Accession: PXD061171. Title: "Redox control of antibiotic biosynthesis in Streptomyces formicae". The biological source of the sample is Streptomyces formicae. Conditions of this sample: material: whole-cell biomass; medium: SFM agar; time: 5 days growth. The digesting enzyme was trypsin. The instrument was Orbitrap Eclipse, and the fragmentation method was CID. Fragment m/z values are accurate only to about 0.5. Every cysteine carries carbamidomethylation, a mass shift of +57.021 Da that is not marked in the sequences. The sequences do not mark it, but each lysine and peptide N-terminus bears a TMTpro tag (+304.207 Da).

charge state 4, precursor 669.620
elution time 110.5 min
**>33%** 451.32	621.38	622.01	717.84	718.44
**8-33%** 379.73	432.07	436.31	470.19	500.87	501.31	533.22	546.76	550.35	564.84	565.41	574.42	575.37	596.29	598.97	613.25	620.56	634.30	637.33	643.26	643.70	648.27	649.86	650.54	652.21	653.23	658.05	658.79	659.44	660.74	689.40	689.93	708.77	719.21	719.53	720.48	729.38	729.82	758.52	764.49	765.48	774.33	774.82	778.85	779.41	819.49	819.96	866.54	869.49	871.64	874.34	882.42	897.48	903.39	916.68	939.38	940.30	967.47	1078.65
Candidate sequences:
#1 AVLAVIEQIGPELVGYDATEQR, near certain, 99%
Monoisotopic mass: 2674.4502 Da
Explained intensity: 27%
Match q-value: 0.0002
Protein's organism: Streptomyces formicae
Fragment annotation: y3 (432.07), y4 (533.22), b9(2+) (621.38), b4 (659.44), y12(2+) or b11-H2O(2+) (689.40), y13(2+) (717.84), b5 (758.52), y14(2+) (774.33), b13(2+) (819.49), b6 (871.64), y7 (882.42), b15(2+) (897.48), y8 (939.38), y8 iso1 (940.30)